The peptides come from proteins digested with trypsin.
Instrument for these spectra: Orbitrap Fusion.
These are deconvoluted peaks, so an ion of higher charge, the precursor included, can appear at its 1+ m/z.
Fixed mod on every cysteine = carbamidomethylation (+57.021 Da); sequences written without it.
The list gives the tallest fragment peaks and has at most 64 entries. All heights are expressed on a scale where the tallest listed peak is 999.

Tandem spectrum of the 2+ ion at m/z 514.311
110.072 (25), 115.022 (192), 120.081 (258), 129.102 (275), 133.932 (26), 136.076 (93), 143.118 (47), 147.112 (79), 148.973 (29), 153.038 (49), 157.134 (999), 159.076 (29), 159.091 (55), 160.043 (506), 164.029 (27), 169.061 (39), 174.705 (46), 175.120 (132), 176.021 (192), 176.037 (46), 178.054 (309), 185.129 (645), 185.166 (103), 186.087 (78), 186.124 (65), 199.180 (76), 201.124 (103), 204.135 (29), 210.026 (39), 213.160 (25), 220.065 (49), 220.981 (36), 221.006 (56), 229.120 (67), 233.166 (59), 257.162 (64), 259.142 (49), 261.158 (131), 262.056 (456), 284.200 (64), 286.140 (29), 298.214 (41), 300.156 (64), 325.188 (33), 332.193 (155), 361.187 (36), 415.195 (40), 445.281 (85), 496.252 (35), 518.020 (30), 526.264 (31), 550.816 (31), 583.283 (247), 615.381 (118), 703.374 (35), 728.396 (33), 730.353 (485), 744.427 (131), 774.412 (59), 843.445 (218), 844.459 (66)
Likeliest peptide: AIVEGLLAGKG
Estimated probability: 0.99
PTMs: none
Chemical formula: C46H82N12O14
Bonds covered: 7 of 10
Precursor neutral mass: 1026.607 Da
Stretches of unproven order: A1-I2, G5-L6, K10-G11
What each peak is: y2 +KG (204.135); y3 +G (261.158); y4 +A (332.193); y5 +L (445.281); y7 +GL (615.381); y8 +E (744.427); b2 +AI (185.129); b3 +V (284.200); y2-H2O (186.124); a2 (157.134); int AGK (257.162); int VEG (286.140); int LLA (298.214); int EGL (300.156)